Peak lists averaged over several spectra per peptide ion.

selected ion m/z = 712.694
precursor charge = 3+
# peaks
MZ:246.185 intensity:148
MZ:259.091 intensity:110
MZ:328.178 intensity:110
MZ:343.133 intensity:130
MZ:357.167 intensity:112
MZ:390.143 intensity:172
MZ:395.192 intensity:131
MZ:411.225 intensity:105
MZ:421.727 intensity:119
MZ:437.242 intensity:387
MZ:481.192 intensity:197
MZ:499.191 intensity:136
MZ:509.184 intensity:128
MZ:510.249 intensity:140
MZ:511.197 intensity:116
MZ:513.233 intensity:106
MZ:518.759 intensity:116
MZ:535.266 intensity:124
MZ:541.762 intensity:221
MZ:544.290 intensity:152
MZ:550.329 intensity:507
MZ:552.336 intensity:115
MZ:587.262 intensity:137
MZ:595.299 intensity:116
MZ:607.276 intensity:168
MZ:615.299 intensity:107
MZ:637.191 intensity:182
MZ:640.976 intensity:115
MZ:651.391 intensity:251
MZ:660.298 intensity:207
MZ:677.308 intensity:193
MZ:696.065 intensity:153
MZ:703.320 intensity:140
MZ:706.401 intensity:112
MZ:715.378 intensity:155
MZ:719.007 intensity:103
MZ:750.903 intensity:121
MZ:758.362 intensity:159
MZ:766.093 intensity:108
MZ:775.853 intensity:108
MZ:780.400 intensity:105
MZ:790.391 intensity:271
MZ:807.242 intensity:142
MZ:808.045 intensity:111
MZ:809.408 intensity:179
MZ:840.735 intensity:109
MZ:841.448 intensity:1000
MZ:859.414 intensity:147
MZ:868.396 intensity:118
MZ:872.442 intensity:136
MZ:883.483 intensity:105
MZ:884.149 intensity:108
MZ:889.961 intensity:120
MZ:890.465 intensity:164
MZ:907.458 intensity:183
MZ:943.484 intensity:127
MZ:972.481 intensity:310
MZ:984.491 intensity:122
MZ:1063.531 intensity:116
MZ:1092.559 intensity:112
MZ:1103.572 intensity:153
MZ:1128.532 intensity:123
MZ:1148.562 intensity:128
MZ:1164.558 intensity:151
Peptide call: LTTTYDLVEQMQYLYVR
Confidence in the match: 90%
Molecular formula: C97H150N22O30S; Calculated mass: 2135.0609 Da; Backbone bonds with an ion: 5 of 16
Matched peaks:
841.448 y6
550.329 y4
437.242 y3
972.481 y7
790.391 b7-H2O
481.192 int(TTYD)
677.308 b6-H2O
907.458 b8
1164.558 b10
357.167 int(VEQ)
328.178 int(DLV)
615.299 y9++

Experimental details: The sample under study is from Zea mays. The fragments were produced by CID.